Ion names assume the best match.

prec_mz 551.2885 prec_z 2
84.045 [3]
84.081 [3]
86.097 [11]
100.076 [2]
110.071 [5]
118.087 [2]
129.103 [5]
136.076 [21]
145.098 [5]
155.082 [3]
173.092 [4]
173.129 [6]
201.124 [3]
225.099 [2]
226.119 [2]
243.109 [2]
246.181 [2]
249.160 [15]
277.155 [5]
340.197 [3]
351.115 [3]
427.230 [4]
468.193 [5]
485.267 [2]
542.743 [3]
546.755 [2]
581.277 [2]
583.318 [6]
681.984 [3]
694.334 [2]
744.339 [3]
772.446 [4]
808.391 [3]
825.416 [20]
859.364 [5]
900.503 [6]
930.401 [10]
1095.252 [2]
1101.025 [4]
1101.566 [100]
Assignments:
340.197 → y3 +HAL
427.230 → y4 +S
583.318 → y6 +GV
825.416 → y8 +NQ
277.155 → b2 +YI
808.391 → y8-NH3
249.160 → a2
1101.566 → precursor
84.045 → immonium Q-NH3
86.097 → immonium L/I
110.071 → immonium H
136.076 → immonium Y
Peptide call: YINQGVSHAL, probable, 90%
Calculated monoisotopic mass: 1100.5615 Da
Mass error: +0.9 ppm
Bonds covered: 4 of 9
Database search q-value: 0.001
Taxon: Homo sapiens
Precursor neutral mass: 1100.562 Da

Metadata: The analysed material came from Homo sapiens. The sample: run type: fraction series; strain: SK-N-MC expressing HLA-A*02:01; material: cells; health: Ewing sarcoma; treatment: untreated; extract: HLA class I peptides (bb7.2 immunoprecipitation); fraction: 5. Measurement was carried out with no protease digestion. The mass spectrometer was Orbitrap Fusion.